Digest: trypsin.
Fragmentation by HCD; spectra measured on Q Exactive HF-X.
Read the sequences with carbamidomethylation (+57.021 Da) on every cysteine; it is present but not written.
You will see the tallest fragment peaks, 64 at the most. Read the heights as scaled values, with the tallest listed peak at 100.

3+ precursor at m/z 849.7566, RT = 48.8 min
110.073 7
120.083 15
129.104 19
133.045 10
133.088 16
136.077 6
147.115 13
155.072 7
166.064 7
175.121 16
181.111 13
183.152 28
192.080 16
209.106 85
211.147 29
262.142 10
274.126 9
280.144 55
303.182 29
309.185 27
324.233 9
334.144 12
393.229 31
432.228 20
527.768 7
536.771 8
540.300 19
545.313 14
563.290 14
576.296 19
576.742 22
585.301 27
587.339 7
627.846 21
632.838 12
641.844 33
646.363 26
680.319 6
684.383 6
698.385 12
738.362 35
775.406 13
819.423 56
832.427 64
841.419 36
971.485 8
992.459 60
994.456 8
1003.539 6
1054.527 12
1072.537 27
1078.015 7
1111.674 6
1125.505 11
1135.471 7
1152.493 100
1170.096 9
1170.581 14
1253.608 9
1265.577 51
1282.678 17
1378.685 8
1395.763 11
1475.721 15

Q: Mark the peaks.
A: 175.12 [y1 +R], 303.18 [y2 +Q], 432.23 [y3 +E], 545.31 [y4 +L], 646.36 [y5 +T], 775.41 [y6 +E], 832.43 [y7 +G], 992.46 [y8 +C], 1152.49 [y9 +C], 1265.58 [y10 +I], 1475.72 [y12 +PI], 738.36 [y12 2+], 1078.02 [y18 2+], 209.11 [b2 +AH], 280.14 [b3 +A], 393.23 [b4 +I], 540.30 [b5 +F], 971.49 [b9], 1072.54 [b10 +T], 536.77 [b10 2+], 585.30 [b11 2+ +P], 1282.68 [b12 +I], 641.84 [b12 2+], 1395.76 [b13 +I], 698.39 [b13 2+], 1135.47 [y9-NH3], 1054.53 [b10-H2O], 527.77 [b10-H2O 2+], 576.30 [b11-H2O 2+], 632.84 [b12-H2O 2+], 181.11 [a2], 183.15 [PI-CO internal], 211.15 [PI internal], 274.13 [IC internal], 324.23 [PII internal], 110.07 [Imm-H], 120.08 [Imm-F], 133.05 [Imm-C(cam)]

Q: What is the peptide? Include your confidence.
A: {"AHAIFKN[Deamidated]GMTPIICCGETLEQR": 0.95}

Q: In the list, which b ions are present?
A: b2, b3, b4, b5, b9, b10, b11, b12 and b13.